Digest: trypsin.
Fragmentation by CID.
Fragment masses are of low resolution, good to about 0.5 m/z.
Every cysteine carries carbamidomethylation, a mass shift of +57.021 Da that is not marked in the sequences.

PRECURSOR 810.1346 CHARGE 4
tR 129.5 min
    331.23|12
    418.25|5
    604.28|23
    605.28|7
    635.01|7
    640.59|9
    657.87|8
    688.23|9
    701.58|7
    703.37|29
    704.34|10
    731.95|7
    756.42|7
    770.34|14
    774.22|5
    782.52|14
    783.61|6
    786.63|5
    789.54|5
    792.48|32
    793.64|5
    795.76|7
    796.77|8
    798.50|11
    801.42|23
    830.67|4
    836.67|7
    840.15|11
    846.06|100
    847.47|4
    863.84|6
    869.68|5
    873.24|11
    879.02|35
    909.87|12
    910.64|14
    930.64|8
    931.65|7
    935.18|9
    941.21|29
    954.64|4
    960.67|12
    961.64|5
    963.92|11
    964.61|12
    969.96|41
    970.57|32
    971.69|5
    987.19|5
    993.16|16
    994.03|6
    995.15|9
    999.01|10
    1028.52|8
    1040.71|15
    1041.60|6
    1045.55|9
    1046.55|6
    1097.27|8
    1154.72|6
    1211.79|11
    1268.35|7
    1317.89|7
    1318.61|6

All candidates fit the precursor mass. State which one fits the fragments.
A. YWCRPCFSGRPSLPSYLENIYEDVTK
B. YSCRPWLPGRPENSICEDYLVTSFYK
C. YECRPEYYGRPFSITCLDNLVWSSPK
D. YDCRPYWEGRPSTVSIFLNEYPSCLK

Option C.

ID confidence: 0.99
Explained peaks:
mz,ion
331.23,y3+
418.25,y4+
604.28,y5+
703.37,y6+
930.64,y8+
1045.55,y9+
1318.61,y11+
909.87,b14++
960.67,b15++
1040.71,b16++
1097.27,b17++
1154.72,b18++
770.34,b18+++
1211.79,b19++
1268.35,b20++
846.06,b20+++
1317.89,b21++
879.02,b21+++
969.96,b23+++
999.01,b24+++
798.50,y7-H2O+
1028.52,y9-NH3+
605.28,y5+ isotope
704.34,y6+ isotope
1046.55,y9+ isotope